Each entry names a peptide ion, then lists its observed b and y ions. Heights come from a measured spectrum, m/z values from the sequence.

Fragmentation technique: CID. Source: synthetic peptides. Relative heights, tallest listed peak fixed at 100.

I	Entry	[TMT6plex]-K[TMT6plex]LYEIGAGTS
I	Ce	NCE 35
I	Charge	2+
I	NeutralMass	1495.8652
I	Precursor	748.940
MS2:
1290.7822   3 (b8); 1233.7607   6 (b7); 1162.7236   7 (b6)
1105.7021   22 (b5); 992.6181   29 (b4); 910.4517   1 (y9)
863.5755   11 (b3); 797.3676   1 (y8); 700.5121   10 (b2)
696.4186   79 (b9 2+); 645.8947   77 (b8 2+); 634.3043   2 (y7)
617.3840   77 (b7 2+); 587.4281   13 (b1); 581.8654   100 (b6 2+)
553.3547   58 (b5 2+); 505.2617   5 (y6); 392.1776   3 (y5)
//

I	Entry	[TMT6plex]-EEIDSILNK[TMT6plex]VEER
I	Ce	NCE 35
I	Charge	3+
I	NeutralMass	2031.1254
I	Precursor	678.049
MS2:
1143.6095   3 (b8); 1116.6575   2 (y7); 1029.5665   2 (b7)
1003.5734   3 (y6); 929.5141   59 (b12 2+); 916.4825   8 (b6)
889.5305   1 (y5); 864.9929   24 (b11 2+); 837.4672   6 (y12 2+)
803.3984   8 (b5); 800.4716   9 (b10 2+); 772.9459   13 (y11 2+)
750.9373   12 (b9 2+); 716.3664   51 (b4); 658.8904   100 (y9 2+)
615.3744   4 (y8 2+); 601.3395   5 (b3); 558.8323   4 (y7 2+)
532.2725   3 (y4); 502.2903   4 (y6 2+); 488.2554   10 (b2)
445.2689   2 (y5 2+); 433.2041   2 (y3); 359.2128   6 (b1)
304.1616   10 (y2)
//

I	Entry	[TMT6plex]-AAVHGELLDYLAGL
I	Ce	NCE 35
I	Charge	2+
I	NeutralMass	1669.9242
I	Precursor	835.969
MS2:
1299.6943   2 (y12); 1298.6942   4 (b10); 1200.6259   2 (y11)
1135.6309   11 (b9); 1063.5670   1 (y10); 1020.6039   9 (b8)
907.5199   6 (b7); 794.4358   6 (b6); 770.4221   49 (b13 2+)
741.9113   86 (b12 2+); 706.3928   91 (b11 2+); 665.3932   2 (b5)
650.3508   33 (y12 2+); 649.8508   92 (b10 2+); 608.3718   7 (b4)
568.3191   100 (b9 2+); 536.3079   2 (y5); 510.8056   10 (b8 2+)
471.3128   5 (b3); 454.2636   14 (b7 2+); 373.2445   1 (y4)
372.2444   2 (b2)
//

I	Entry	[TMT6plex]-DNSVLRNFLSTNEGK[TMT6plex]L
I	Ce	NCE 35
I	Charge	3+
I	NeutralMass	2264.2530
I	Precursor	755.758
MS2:
1476.8008   2 (b11); 1375.7532   5 (b10); 1351.7419   11 (y10)
1288.7211   9 (b9); 1237.6990   7 (y9); 1175.6371   5 (b8)
1090.6306   16 (y8); 1028.5686   5 (b7); 977.5465   64 (y7)
961.0389   70 (y15 2+); 914.5257   5 (b6); 904.0174   27 (y14 2+)
890.5145   30 (y6); 888.9575   9 (b14 2+); 860.5014   89 (y13 2+)
810.9672   14 (y12 2+); 795.9255   45 (b12 2+); 789.4668   30 (y5)
758.4246   11 (b5); 738.9041   11 (b11 2+); 688.3802   25 (b10 2+)
676.3746   18 (y10 2+); 675.4238   39 (y4); 645.3405   66 (b4)
644.8642   20 (b9 2+); 588.3221   16 (b8 2+); 546.3813   100 (y3)
545.8189   7 (y8 2+); 514.7880   23 (b7 2+); 489.3598   9 (y2)
459.2401   9 (b2); 457.7665   14 (b6 2+); 345.1971   34 (b1)
//

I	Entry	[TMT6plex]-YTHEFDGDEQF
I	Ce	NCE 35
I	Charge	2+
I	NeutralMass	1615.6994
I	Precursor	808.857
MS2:
1323.5691   19 (b9); 1224.4803   1 (y10); 1194.5265   18 (b8)
1123.4327   2 (y9); 1079.4995   5 (b7); 1022.4781   27 (b6)
986.3738   3 (y8); 907.4511   19 (b5); 857.3312   6 (y7)
760.3827   23 (b4); 726.3174   100 (b10 2+); 710.2628   4 (y6)
662.2881   64 (b9 2+); 631.3401   13 (b3); 612.7438   2 (y10 2+)
597.7669   83 (b8 2+); 595.2358   2 (y5); 540.2534   5 (b7 2+)
511.7427   13 (b6 2+); 494.2812   4 (b2); 454.2292   3 (b5 2+)
423.1874   1 (y3); 393.2336   2 (b1); 294.1448   2 (y2)
//

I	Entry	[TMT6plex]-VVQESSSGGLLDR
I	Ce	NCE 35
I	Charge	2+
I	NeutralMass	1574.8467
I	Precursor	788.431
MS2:
1401.7423   86 (b12); 1286.7153   13 (b11); 1247.6227   100 (y12)
1173.6312   28 (b10); 1148.5542   47 (y11); 1060.5472   27 (b9)
1020.4956   37 (y10); 1003.5258   14 (b8); 946.5043   13 (b7)
891.4531   74 (y9); 859.4723   14 (b6); 804.4210   16 (y8)
772.4402   22 (b5); 717.3890   15 (y7); 685.4082   61 (b4)
630.3569   16 (y6); 574.7808   6 (y11 2+); 573.3355   8 (y5)
556.3656   42 (b3); 516.3140   4 (y4); 446.2302   2 (y9 2+)
428.3070   49 (b2); 403.2299   4 (y3); 402.7141   1 (y8 2+)
329.2386   69 (b1); 290.1459   3 (y2)
//

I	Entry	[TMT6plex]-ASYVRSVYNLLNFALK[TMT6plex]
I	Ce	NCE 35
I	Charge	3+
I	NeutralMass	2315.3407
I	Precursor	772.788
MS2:
1827.9955   1 (b14); 1756.9584   1 (b13); 1609.8900   3 (b12)
1510.8831   3 (y11); 1495.8470   6 (b11); 1423.8511   2 (y10)
1382.7629   7 (b10); 1324.7826   3 (y9); 1269.6790   6 (b9)
1161.7194   4 (y8); 1155.6360   3 (b8); 1047.6764   6 (y7)
1008.5776   25 (y15 2+); 992.5726   3 (b7); 971.0434   32 (b15 2+)
965.0616   5 (y14 2+); 934.5923   23 (y6); 914.5014   80 (b14 2+)
893.5042   2 (b6); 883.5300   5 (y13 2+); 878.9828   33 (b13 2+)
833.9957   3 (y12 2+); 821.5082   65 (y5); 806.4722   100 (b5)
805.4486   62 (b12 2+); 748.4271   47 (b11 2+); 712.4291   2 (y10 2+)
707.4653   48 (y4); 691.8851   96 (b10 2+); 662.8950   2 (y9 2+)
650.3711   9 (b4); 635.3431   54 (b9 2+); 581.3633   1 (y8 2+)
578.3217   6 (b8 2+); 560.3969   63 (y3); 551.3027   7 (b3)
524.3419   2 (y7 2+); 496.7899   2 (b7 2+); 489.3598   50 (y2)
447.2558   6 (b6 2+); 403.7397   6 (b5 2+); 388.2393   3 (b2)
376.2757   48 (y1); 301.2073   6 (b1)
//

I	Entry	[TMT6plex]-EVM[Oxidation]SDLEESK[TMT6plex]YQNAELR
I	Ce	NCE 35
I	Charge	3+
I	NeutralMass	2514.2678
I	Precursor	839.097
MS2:
1178.5448   17 (b8); 1171.0853   17 (b16 2+); 1114.5433   100 (b15 2+)
1049.5022   17 (b7); 893.4476   17 (y7); 854.9570   83 (y12 2+)
811.9210   100 (b10 2+); 807.3756   67 (b5); 733.8937   33 (y10 2+)
669.3724   50 (y9 2+); 288.2030   33 (y2)
//

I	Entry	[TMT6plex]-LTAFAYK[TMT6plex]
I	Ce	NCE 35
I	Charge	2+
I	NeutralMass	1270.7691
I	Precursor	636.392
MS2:
929.5294   100 (y6); 896.5079   18 (b6); 828.4817   46 (y5)
757.4446   62 (y4); 733.4446   36 (b5); 662.4075   32 (b4)
610.3762   42 (y3); 539.3391   40 (y2); 515.3391   36 (b3)
444.3019   33 (b2); 376.2757   24 (y1); 343.2543   36 (b1)
//